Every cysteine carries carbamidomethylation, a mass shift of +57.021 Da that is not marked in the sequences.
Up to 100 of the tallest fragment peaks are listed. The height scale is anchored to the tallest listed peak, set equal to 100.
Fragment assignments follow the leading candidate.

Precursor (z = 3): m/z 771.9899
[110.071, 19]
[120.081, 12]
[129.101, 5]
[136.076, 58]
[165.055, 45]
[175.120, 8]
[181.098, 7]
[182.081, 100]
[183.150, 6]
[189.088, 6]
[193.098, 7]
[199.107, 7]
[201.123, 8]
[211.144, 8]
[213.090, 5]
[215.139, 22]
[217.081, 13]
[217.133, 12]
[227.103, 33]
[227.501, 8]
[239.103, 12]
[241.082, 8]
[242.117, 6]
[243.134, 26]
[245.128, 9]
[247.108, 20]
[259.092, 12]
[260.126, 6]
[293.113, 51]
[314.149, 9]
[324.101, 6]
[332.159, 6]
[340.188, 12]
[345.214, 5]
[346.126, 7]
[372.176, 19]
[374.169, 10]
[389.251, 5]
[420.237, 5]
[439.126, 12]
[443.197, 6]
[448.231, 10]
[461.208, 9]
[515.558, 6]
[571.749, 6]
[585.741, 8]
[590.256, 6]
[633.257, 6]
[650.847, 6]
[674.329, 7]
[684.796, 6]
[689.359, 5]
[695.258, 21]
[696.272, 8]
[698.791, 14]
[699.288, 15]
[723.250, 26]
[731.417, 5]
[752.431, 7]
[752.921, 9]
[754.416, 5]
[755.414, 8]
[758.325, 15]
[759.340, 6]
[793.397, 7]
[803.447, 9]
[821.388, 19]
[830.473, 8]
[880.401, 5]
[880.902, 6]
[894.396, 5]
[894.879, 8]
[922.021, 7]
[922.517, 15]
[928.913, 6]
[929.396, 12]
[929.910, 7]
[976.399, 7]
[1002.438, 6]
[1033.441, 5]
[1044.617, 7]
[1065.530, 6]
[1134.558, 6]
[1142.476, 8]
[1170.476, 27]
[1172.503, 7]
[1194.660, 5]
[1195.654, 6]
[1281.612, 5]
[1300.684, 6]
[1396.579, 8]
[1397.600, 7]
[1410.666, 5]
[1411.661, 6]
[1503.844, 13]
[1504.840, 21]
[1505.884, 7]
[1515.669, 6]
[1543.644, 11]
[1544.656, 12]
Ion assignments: y1+ +Y 182.081, b2+ +YC 324.101, b3+ +D 439.126, b5+ +FH 723.250, b8+ +PGV 976.399, b10+ +GH 1170.476, b10++ 585.741, b12+ +PE 1396.579, b12++ 698.791, b13+ +F 1543.644, b15++ +PF 894.396, b17++ +SE 1002.438, y2-H2O+ 293.113, b16-H2O++ 928.913, a5+ 695.258, int PFS-H2O 314.149, int PFS 332.159, int SEE 346.126, int PEF 374.169, int PGVGH 448.231, imm H 110.071, imm F 120.081, imm Y 136.076, b12++ iso1 699.288, b13+ iso1 1544.656
Peptide matches:
- YCDFHPGVGHPEFPFSEEY (0.99)
Mods: only the fixed ones
Explained intensity: 40%
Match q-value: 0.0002
Measured neutral mass: 2312.948 Da
Residues the ladder does not order: Y1-C2, F4-H5, P6-V8, G9-H10, P11-E12, P14-F15, S16-E17

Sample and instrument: The sample is from Bos taurus. The study follows how the rumen epithelium of dairy calves changes in protein make-up from birth to after weaning. Male Holstein calves were sampled at day 0, 30, 60 and 90 of age, five per age. Their rumen epithelium was profiled by label-free shotgun proteomics. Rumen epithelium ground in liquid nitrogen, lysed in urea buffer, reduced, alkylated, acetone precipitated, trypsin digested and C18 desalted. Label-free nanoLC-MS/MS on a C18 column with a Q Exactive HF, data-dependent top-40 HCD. The sample: strain: Holstein; material: rumen epithelium. Enzyme: trypsin. Spectra were acquired by HCD fragmentation; the instrument was Q Exactive HF.